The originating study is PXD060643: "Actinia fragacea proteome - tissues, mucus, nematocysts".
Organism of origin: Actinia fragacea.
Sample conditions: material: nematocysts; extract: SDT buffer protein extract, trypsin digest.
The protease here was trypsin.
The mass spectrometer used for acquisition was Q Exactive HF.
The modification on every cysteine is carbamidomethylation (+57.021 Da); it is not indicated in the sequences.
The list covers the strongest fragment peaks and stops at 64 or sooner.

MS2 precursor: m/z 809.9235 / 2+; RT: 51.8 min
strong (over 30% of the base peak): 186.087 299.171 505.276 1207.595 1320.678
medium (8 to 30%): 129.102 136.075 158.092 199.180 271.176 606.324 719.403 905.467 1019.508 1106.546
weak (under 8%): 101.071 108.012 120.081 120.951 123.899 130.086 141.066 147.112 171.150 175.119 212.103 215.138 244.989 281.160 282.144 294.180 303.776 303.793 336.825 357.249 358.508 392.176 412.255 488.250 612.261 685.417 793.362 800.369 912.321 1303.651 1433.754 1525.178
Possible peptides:
1. NAIITSNGELTPNFK (99%)
Formula: C71H115N19O24
Calculated monoisotopic mass: 1617.8362 Da
Intensity explained: 84%
Cleavages seen: 11 of 14
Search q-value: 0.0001
Protein: Alpha-aminoadipic semialdehyde synthase, mitochondrial-like (LOC116286530, A0A6P8GZJ6)
Order not fixed by the main ion series: N1-A2, G8-E9, P12-N13
Peaks accounted for: {"imm(F)": 120.081, "y1-H2O": 129.102, "y1-NH3": 130.086, "y1": 147.112, "a2": 158.092, "b2": 186.087, "PN internal": 212.103, "IT internal": 215.138, "a3": 271.176, "b3-H2O": 281.160, "b3-NH3": 282.144, "y2": 294.180, "b3": 299.171, "b4": 412.255, "y4-NH3": 488.250, "y4": 505.276, "y5": 606.324, "y6": 719.403, "y8": 905.467, "y9": 1019.508, "y10": 1106.546, "y11": 1207.595, "y12-NH3": 1303.651, "y12": 1320.678, "y13": 1433.754}